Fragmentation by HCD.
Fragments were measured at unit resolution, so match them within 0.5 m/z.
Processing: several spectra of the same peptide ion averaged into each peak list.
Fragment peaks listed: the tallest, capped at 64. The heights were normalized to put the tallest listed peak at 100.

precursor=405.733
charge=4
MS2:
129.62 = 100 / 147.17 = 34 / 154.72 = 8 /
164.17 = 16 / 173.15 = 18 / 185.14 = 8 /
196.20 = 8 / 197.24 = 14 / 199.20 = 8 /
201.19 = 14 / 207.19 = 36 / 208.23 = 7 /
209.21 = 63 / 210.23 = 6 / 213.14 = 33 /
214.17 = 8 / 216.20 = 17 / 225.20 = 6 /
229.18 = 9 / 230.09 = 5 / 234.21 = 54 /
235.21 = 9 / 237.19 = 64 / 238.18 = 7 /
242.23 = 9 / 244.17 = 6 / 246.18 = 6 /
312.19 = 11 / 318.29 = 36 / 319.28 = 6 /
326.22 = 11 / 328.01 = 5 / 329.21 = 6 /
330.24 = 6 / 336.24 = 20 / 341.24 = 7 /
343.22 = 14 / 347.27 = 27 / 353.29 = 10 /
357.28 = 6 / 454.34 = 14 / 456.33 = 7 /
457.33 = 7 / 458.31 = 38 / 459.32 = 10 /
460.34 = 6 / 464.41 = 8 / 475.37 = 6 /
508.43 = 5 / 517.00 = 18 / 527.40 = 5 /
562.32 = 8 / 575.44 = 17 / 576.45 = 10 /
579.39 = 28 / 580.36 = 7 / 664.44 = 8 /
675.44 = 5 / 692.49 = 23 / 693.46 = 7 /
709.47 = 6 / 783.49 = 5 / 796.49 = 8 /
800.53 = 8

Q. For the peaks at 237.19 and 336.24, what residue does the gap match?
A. The gap is 99.05, which matches valine (V), residue mass 99.07.

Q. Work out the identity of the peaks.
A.
* 147.17 = y1
* 209.21 = a2
* 216.20 = y2-18
* 234.21 = y2
* 237.19 = b2
* 318.29 = b3-18
* 329.21 = y3-18
* 330.24 = y3-17
* 336.24 = b3
* 347.27 = y3
* 457.33 = y4-18
* 458.31 = y4-17
* 464.41 = b4
* 475.37 = y4
* 517.00 = b9^2
* 562.32 = b5-17
* 664.44 = a6
* 675.44 = b6-17
* 692.49 = b6 or y12^2
* 783.49 = y7-17
* 800.53 = y7

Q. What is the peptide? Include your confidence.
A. HVVQDLKPDIQISK, 99%

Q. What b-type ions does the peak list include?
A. b2, b3, b4 and b9.

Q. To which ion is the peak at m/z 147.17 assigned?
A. m/z 147.17 corresponds to y1, i.e. the last residue (K), charge 1+.